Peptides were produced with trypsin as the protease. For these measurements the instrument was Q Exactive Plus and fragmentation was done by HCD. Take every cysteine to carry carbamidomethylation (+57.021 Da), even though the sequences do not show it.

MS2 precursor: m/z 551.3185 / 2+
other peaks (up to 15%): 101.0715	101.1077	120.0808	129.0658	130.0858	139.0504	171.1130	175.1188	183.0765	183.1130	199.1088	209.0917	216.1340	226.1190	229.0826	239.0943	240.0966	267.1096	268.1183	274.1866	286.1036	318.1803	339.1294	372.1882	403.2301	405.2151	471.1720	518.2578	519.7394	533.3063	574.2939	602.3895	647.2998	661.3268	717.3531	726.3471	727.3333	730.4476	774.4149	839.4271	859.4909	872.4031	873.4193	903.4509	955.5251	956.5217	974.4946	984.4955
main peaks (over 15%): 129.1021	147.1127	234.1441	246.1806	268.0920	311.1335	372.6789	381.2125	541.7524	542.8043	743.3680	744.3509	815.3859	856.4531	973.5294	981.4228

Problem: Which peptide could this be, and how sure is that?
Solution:
- KNEQTAAIVK | very strong

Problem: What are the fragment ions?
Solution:
101.0715	Imm-Q
101.1077	a1
129.1021	y1-H2O
130.0858	y1-NH3
147.1127	y1
226.1190	b2-NH3
246.1806	y2
372.1882	b3
542.8043	precursor-NH3^2
602.3895	y6
726.3471	b7-NH3
730.4476	y7
743.3680	b7
839.4271	b8-NH3
856.4531	b8
859.4909	y8
955.5251	b9
956.5217	b9 isotope
973.5294	y9

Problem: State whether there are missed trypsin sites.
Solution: Number missed: 1, directly after K1.